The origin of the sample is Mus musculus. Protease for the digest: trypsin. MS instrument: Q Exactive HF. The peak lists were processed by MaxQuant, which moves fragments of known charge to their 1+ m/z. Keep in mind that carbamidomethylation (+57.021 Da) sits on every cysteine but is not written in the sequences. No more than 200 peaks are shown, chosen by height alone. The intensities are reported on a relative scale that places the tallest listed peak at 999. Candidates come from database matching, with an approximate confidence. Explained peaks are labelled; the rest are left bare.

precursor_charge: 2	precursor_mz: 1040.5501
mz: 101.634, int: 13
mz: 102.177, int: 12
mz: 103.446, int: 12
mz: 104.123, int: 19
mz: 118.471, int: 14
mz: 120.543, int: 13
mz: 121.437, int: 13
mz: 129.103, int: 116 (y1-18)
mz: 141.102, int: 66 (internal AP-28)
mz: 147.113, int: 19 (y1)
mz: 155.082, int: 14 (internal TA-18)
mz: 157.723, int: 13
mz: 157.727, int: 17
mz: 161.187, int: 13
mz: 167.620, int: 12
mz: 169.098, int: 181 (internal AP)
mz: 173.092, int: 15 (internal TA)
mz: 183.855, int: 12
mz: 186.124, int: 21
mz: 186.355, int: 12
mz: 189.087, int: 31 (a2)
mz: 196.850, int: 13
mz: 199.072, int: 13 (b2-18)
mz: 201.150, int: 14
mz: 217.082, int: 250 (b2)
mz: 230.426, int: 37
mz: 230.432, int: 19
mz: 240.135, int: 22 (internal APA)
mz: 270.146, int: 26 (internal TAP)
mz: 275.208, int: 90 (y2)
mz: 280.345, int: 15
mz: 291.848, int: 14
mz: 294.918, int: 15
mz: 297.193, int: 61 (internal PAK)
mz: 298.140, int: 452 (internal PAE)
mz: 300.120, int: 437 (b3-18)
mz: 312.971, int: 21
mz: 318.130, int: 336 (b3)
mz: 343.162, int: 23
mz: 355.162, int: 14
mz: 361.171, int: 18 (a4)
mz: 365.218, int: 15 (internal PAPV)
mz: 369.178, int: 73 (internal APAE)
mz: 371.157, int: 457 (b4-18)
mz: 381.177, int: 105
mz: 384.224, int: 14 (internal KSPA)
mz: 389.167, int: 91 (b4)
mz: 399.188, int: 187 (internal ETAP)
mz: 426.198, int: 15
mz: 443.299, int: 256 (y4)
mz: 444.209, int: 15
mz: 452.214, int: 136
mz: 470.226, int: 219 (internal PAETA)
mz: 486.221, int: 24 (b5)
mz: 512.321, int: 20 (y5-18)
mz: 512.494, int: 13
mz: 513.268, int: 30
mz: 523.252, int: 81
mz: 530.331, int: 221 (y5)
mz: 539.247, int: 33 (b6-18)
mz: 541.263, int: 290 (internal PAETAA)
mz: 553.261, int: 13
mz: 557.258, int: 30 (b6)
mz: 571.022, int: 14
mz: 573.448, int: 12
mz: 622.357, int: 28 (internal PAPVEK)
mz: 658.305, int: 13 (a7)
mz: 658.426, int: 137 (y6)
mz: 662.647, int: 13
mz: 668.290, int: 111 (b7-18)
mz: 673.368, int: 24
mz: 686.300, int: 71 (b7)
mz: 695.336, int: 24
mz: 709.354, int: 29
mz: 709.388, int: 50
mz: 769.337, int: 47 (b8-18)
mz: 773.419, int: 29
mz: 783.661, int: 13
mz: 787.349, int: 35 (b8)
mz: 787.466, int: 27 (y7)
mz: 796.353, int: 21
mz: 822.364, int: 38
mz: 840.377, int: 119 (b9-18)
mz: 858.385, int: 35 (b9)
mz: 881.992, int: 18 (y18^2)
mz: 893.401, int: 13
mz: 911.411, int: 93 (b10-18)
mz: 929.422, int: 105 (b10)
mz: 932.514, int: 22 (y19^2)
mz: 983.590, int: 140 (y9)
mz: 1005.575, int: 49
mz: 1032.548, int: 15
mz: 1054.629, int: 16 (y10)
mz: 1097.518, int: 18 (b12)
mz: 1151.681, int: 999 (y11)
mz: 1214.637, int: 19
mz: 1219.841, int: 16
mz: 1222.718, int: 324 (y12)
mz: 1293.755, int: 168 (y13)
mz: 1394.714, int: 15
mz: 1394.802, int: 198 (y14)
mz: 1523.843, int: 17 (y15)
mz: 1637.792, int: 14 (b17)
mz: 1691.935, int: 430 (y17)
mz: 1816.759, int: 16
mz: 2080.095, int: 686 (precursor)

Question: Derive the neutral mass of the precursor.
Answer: Neutral mass = 2 × (m/z − 1.00728) = 2079.086 Da.

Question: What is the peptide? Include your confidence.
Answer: SETAPAETAAPAPVEKSPAKK
Reliability: firm, 99%

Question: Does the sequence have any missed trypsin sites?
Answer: Total missed: 2 (after K16 and K20).